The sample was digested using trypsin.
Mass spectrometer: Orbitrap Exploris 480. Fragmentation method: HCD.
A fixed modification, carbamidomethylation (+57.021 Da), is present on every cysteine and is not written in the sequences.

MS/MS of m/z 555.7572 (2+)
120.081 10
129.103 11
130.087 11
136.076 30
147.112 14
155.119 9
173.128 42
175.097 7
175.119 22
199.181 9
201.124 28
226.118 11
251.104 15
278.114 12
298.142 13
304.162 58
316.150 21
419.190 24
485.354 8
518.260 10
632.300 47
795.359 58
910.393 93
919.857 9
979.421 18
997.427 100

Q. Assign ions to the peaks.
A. y1 +R = 175.119, y2 +E = 304.162, y3 +D = 419.190, y4 +V = 518.260, y5 +N = 632.300, y6 +Y = 795.359, y7 +D = 910.393, y8 +S = 997.427, b2 +LS = 201.124, b3 +D = 316.150, y8-18 = 979.421, b3-18 = 298.142, a2 = 173.128, YN internal = 278.114, Y immonium = 136.076

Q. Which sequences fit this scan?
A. LSDYNVDER
Probability correct: 99%

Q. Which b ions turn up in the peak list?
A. b2 and b3.

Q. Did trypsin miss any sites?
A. None present.